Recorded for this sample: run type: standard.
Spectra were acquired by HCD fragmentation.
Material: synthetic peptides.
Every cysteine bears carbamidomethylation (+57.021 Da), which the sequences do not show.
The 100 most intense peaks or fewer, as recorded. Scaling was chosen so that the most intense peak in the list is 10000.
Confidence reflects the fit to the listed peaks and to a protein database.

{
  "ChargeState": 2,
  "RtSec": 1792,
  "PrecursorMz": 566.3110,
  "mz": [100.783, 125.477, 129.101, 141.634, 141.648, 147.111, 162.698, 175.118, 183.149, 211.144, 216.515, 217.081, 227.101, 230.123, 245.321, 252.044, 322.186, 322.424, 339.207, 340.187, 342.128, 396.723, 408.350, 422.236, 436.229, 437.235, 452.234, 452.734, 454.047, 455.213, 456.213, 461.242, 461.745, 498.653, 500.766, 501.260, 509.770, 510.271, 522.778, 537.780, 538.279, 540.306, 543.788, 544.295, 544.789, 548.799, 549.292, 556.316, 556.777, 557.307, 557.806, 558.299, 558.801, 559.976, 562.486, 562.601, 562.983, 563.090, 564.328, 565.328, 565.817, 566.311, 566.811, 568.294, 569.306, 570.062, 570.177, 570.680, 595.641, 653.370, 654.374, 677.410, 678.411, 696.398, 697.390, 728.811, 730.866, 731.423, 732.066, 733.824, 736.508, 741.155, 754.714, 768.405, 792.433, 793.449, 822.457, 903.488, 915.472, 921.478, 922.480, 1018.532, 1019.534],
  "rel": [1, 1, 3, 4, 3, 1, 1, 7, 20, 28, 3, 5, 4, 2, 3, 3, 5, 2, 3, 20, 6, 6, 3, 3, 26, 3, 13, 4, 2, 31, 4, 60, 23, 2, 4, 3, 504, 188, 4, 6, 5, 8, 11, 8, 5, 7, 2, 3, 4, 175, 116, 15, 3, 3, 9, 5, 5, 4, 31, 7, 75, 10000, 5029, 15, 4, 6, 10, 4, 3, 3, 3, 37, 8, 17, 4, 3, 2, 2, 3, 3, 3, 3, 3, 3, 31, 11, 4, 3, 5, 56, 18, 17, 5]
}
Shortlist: {"LPEDLKNFR": "99%"}
PTMs: none; Precursor error: -0.8 ppm; Matched intensity: 98%; Backbone bonds with an ion: 8 of 8; Observed mass: 1130.607 Da
Interpreted peaks:
| m/z | ion |
|---|---|
| 175.12 | y1 |
| 183.15 | a2 |
| 211.14 | b2 |
| 227.10 | int(PE) |
| 322.19 | y2 |
| 339.21 | y5 2+ |
| 340.19 | b3 |
| 342.13 | int(PED) |
| 396.72 | y6 2+ |
| 436.23 | y3 |
| 437.24 | y3 iso1 |
| 452.23 | y7-H2O 2+ |
| 452.73 | y7-H2O 2+ iso1 |
| 455.21 | b4 |
| 456.21 | b4 iso1 |
| 461.24 | y7 2+ |
| 461.75 | y7 2+ iso1 |
| 500.77 | y8-H2O 2+ |
| 501.26 | y8-NH3 2+ |
| 509.77 | y8 2+ |
| 510.27 | y8 2+ iso1 |
| 540.31 | a5 |
| 557.31 | parent-H2O 2+ |
| 557.81 | parent-H2O 2+ iso1 |
| 564.33 | y4 |
| 565.33 | y4 iso1 |
| 566.31 | parent 2+ |
| 566.81 | parent 2+ iso1 |
| 568.29 | b5 |
| 677.41 | y5 |
| 678.41 | y5 iso1 |
| 696.40 | b6 |
| 792.43 | y6 |
| 921.48 | y7 |
| 922.48 | y7 iso1 |
| 1018.53 | y8 |
| 1019.53 | y8 iso1 |